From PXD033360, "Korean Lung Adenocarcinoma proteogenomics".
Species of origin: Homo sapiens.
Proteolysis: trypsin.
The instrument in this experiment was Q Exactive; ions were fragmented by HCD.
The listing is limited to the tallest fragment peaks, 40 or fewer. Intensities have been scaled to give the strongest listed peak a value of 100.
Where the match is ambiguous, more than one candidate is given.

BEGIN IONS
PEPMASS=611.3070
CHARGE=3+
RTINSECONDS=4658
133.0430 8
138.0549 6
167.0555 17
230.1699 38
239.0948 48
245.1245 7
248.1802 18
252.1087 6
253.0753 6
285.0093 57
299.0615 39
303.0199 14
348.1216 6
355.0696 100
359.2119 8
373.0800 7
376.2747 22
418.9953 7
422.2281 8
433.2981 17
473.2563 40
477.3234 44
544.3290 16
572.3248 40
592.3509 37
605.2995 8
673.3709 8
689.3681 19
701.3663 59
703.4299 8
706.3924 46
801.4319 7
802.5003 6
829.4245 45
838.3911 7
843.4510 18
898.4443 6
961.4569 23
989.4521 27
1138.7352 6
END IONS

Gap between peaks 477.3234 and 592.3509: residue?
It works out to 115.0275, which fits aspartate (D) (residue mass 115.0269).

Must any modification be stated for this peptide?
Yes, the peptide bears a TMT 6/10/11-plex tag on the N-terminus, carbamidomethylation on C6 and a TMT 6/10/11-plex tag on K11.

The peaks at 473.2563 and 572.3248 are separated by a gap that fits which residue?
The spacing of 99.0685 matches valine (V), whose residue mass is 99.0684.

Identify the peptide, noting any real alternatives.
[TMT6plex]-ENVEQC[Carbamidomethyl]HNDTK[TMT6plex], 0.99

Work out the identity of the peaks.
[(133.0430, "imm. C(cam)"), (230.1699, "intact tag"), (252.1087, "internal-HN"), (359.2119, "b1"), (376.2747, "y1"), (422.2281, "y5²⁺"), (473.2563, "b2"), (477.3234, "y2"), (544.3290, "a3"), (572.3248, "b3"), (592.3509, "y3"), (605.2995, "parent-H2O³⁺"), (673.3709, "a4"), (689.3681, "y4-NH3"), (701.3663, "b4"), (706.3924, "y4"), (801.4319, "a5"), (829.4245, "b5"), (843.4510, "y5"), (961.4569, "a6"), (989.4521, "b6")]

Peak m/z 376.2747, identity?
The ion observed at m/z 376.2747 is y1. It represents the last residue (K), charge 1+.

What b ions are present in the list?
b1, b2, b3, b4, b5 and b6.

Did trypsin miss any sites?
There are none.

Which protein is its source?
Rho GTPase-activating protein 21 (ARHGAP21, Q5T5U3), residues 1445 to 1455.